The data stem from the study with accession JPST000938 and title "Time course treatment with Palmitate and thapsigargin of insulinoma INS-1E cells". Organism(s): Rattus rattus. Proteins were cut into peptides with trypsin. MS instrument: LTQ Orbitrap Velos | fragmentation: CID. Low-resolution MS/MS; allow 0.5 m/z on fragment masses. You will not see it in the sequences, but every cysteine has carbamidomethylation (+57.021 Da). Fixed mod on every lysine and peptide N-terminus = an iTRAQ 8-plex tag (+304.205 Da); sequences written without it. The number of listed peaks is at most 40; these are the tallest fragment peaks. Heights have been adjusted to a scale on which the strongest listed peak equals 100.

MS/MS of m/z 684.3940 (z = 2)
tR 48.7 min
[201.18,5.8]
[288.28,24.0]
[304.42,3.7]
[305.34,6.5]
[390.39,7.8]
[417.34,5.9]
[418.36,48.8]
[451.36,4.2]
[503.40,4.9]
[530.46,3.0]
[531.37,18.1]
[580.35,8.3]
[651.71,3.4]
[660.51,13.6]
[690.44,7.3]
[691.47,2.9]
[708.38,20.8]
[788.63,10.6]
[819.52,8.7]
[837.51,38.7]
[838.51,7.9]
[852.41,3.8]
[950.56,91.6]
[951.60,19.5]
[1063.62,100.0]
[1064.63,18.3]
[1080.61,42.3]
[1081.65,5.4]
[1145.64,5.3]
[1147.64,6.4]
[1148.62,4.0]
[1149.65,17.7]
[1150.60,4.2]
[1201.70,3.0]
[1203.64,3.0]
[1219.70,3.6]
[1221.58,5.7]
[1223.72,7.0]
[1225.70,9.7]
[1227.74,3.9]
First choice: LIEQYELR [99%]
PTMs: only the fixed ones | Elemental formula: C55[13C]7H102N15[15N]O18 | Precursor mass error: -2.1 ppm | Bonds covered: 6 of 7 | Stretches of unproven order: L7-R8
Assignments: 288.28 y2; 390.39 a1; 417.34 y3; 418.36 b1; 503.40 a2; 531.37 b2; 580.35 y4; 660.51 b3; 690.44 y5-H2O; 708.38 y5; 788.63 b4; 819.52 y6-H2O; 837.51 y6; 838.51 y6 13C; 950.56 y7; 1063.62 b6-NH3; 1064.63 b6-NH3 13C; 1080.61 b6; 1081.65 b6 13C